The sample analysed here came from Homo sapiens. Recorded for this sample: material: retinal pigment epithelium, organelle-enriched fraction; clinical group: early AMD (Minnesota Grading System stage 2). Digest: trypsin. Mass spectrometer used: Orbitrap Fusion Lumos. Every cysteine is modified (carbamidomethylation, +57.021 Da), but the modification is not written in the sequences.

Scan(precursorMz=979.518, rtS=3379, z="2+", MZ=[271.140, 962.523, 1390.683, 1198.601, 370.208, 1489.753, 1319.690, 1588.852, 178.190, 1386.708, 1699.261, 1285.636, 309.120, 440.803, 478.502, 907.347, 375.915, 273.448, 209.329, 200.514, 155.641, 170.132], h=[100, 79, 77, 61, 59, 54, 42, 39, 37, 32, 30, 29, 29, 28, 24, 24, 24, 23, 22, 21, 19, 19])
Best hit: NGVVVVATSNRPPEDLYK (tentative, 60%)
Identified fragments: 271.140 = b3; 370.208 = b4; 1390.683 = y12; 1489.753 = y13; 1588.852 = y14